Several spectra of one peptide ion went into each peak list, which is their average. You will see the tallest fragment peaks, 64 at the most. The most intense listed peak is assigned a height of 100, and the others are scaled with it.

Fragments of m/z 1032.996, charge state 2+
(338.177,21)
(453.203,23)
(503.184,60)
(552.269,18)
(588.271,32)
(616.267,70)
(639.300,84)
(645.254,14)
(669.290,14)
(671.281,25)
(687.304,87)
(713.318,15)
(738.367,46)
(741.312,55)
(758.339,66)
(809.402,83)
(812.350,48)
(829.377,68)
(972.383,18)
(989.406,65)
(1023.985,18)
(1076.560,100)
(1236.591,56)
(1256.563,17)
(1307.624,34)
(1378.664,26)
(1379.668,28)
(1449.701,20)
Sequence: C[+57.0215]LNDLAAAC[+57.0215]PAVAVSVDYR, 99%
Theoretical neutral mass: 2063.9768 Da; Order not shown by the fragments: C1-D4, P10-V12, Y18-R19
Fragment annotation: 338.177 y2; 453.203 y3; 552.269 y4; 639.300 y5; 738.367 y6; 809.402 y7; 1076.560 y10; 1236.591 y11; 1307.624 y12; 1378.664 y13; 1449.701 y14; 503.184 b4; 616.267 b5; 687.304 b6; 758.339 b7; 829.377 b8; 989.406 b9; 1256.563 b12; 669.290 b6-H2O; 741.312 b7-NH3; 812.350 b8-NH3; 972.383 b9-NH3; 588.271 a5; 1023.985 prec-H2O^2; 1379.668 y13 iso1

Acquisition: The origin of the sample is Zea mays. Note that fragmentation was by CID.